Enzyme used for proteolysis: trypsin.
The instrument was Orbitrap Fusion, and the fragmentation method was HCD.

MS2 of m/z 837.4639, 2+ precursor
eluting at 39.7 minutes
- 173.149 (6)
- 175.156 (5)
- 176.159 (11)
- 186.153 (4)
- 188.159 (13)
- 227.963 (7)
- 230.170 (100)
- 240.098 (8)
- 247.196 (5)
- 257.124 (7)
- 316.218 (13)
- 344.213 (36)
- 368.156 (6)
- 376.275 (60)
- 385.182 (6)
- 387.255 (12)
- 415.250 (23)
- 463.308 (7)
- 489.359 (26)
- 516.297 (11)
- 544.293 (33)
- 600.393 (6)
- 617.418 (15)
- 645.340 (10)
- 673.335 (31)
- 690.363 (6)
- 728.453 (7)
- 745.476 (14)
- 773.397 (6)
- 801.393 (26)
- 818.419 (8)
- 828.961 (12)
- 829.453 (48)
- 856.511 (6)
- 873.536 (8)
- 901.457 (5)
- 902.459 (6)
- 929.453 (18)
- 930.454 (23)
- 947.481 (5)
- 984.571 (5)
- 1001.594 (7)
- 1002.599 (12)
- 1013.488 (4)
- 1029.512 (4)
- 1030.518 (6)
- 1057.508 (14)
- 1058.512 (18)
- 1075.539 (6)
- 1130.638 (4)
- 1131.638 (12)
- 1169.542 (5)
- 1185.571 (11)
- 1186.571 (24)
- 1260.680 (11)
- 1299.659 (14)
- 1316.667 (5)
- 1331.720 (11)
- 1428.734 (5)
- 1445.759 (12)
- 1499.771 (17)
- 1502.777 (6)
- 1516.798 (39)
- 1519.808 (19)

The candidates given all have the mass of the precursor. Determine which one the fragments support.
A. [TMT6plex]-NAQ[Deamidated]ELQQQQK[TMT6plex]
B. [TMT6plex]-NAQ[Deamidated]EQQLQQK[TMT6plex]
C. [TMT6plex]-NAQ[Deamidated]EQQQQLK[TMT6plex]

C

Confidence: 99%
Peaks accounted for:
230.170 intact tag
257.124 int. QQ
316.218 a1
344.213 b1
376.275 y1
385.182 int. QQQ
387.255 a2
415.250 b2
489.359 y2
516.297 a3
544.293 b3
600.393 y3-NH3
617.418 y3
645.340 a4
673.335 b4
728.453 y4-NH3
745.476 y4
773.397 a5
801.393 b5
856.511 y5-NH3
873.536 y5
901.457 a6
902.459 a6 isotope
929.453 b6
984.571 y6-NH3
1001.594 y6
1029.512 a7
1057.508 b7
1058.512 b7 isotope
1130.638 y7
1185.571 b8